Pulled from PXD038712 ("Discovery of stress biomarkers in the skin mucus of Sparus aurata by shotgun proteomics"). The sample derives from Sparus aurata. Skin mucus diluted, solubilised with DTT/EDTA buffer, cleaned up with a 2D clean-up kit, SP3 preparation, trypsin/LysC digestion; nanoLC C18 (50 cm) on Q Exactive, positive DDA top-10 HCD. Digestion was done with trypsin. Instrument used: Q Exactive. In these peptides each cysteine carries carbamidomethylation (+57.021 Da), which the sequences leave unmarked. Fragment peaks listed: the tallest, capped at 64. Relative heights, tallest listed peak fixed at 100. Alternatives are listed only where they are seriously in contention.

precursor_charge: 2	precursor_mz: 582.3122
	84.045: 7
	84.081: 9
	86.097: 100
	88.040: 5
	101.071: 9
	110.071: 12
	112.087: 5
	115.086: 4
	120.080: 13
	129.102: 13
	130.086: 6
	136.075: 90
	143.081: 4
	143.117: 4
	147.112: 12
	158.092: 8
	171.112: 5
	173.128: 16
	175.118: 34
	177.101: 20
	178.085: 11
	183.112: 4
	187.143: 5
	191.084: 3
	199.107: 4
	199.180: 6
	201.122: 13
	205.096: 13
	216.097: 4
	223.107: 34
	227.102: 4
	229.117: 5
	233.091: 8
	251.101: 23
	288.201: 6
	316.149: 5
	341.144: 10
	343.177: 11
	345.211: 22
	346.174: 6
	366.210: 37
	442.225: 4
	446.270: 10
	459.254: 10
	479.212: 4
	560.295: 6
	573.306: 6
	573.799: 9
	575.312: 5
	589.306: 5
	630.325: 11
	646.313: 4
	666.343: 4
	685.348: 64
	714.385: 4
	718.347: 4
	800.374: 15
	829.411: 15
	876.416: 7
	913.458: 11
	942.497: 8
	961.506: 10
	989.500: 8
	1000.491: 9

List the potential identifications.
- GFIDRETGLR (prob. 99%)

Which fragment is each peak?
| m/z | ion |
|---|---|
| 84.045 | E-H2O immonium |
| 86.097 | L/I immonium |
| 88.040 | D immonium |
| 112.087 | R-NH3 immonium |
| 120.080 | F immonium |
| 158.092 | y1-NH3 |
| 175.118 | y1 |
| 177.101 | a2 |
| 205.096 | b2 |
| 288.201 | y2 |
| 366.210 | y6(2+) |
| 446.270 | y4 |
| 573.306 | precursor-H2O(2+) |
| 573.799 | precursor-NH3(2+) |
| 575.312 | y5 |
| 589.306 | b5 |
| 714.385 | y6-NH3 |
| 718.347 | b6 |
| 829.411 | y7-NH3 |
| 876.416 | b8 |
| 942.497 | y8-NH3 |
| 961.506 | a9 |
| 989.500 | b9 |

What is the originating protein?
Desmoplakin b (LOC115591463, A0A671W225), residues 2333 to 2342.

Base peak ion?
The ion at m/z 86.097 is L/I immonium, corresponding to the immonium ion of leucine or isoleucine.